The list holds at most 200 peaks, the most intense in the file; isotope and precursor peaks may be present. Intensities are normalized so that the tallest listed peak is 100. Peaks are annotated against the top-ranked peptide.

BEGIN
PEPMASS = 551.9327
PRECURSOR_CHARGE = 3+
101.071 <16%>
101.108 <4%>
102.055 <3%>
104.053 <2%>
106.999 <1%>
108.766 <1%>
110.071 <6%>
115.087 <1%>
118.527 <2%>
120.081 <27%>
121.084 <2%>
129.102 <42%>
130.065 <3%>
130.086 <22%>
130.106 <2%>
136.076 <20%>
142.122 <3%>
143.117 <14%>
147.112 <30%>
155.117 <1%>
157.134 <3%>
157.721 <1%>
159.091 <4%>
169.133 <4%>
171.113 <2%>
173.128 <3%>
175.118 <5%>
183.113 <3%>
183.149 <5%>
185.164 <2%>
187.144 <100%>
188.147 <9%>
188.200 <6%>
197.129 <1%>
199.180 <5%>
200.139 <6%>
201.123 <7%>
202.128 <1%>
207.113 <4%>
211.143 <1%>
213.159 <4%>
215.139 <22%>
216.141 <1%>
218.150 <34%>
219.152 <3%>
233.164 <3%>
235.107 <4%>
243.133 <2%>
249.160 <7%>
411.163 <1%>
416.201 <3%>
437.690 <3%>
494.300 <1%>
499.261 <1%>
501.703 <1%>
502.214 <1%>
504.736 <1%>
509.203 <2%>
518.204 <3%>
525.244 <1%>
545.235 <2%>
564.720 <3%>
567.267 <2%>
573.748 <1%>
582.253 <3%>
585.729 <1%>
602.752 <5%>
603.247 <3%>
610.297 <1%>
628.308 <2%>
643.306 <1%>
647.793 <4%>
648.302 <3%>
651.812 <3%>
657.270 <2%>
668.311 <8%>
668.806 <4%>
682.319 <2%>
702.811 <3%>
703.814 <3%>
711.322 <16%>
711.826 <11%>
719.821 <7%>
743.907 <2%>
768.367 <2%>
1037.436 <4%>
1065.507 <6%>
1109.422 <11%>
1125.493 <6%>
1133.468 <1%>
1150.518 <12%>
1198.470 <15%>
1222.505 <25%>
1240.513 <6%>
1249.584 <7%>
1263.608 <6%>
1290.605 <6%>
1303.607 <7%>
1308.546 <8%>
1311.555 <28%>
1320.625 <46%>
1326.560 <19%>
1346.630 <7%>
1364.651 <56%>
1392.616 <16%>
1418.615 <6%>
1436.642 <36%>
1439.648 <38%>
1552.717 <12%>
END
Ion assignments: no assignments
Assignment: no confident match

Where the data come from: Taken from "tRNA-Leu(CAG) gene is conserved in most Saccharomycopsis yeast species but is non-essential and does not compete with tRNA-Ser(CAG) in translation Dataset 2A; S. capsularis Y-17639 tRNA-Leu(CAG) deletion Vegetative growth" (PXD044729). The analysed material came from Saccharomycopsis capsularis. Conditions of this sample: strain: NRRL Y-17639; genotype: tRNA-Leu(CAG) deletion; material: cells; medium: YPD agar; time: 3 days vegetative growth. The digest was prepared with trypsin. Acquisition instrument: Q Exactive. These are deconvoluted peaks, so an ion of higher charge, the precursor included, can appear at its 1+ m/z.